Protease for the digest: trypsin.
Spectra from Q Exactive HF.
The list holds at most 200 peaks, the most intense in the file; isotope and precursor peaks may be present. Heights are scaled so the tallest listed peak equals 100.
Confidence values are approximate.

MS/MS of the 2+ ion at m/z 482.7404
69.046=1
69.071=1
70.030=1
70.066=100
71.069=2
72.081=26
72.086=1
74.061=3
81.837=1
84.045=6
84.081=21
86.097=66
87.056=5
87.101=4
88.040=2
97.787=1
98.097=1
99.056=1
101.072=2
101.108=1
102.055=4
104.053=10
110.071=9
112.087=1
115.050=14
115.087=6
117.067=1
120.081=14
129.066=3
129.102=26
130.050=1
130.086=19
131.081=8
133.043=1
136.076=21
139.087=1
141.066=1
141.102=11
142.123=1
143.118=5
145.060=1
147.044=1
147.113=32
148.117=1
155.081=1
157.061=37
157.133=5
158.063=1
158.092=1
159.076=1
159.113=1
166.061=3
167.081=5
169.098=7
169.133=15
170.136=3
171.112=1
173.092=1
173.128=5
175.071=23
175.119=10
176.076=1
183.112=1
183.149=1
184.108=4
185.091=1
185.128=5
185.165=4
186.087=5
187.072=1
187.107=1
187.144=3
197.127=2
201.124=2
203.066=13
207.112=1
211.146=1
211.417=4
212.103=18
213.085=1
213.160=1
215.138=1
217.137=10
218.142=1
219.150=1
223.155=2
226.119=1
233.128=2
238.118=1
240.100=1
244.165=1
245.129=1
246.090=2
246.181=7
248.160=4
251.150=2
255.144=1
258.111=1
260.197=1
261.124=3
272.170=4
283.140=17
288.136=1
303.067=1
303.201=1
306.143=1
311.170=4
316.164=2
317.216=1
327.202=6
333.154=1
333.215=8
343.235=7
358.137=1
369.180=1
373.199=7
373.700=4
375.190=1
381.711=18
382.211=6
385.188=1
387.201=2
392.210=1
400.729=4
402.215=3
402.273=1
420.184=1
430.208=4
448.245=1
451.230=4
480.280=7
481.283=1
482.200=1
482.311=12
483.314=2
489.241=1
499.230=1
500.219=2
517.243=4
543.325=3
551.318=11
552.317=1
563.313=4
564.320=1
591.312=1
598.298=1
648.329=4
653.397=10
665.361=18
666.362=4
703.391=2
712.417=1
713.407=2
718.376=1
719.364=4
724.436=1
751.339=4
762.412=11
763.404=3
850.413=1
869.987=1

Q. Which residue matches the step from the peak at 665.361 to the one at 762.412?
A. A gap of 97.051 fits proline (P), residue mass 97.053.

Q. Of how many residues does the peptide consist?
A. 9 residues.

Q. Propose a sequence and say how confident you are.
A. SDPNAFSVK
Match confidence: 99%
Could also be: none in contention

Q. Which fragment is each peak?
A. y1 = 147.113 | y2 = 246.181 | y3 = 333.215 | y4 = 480.280 | y5 = 551.318 | y6 = 665.361 | y7 = 762.412 | y7²⁺ = 381.711 | b2 = 203.066 | y1-H2O = 129.102 | y1-NH3 = 130.086 | y6-NH3 = 648.329 | y7-NH3²⁺ = 373.199 | a2 = 175.071 | int(PNA) = 283.140 | int(AFS-H2O) = 288.136 | int(AFS) = 306.143 | int(NAF) = 333.154 | int(NAFS) = 420.184 | int(PNAF) = 430.208 | int(PNAFS) = 517.243 | immonium P = 70.066 | immonium V = 72.081 | immonium K-NH3 = 84.081 | immonium N = 87.056 | immonium D = 88.040 | immonium K = 101.108 | immonium F = 120.081 | immonium P+i = 71.069 | y1+i = 148.117 | a2+i = 176.076 | y7-NH3²⁺+i = 373.700 | y7²⁺+i = 382.211 | y4+i = 481.283 | y5+i = 552.317 | y6+i = 666.362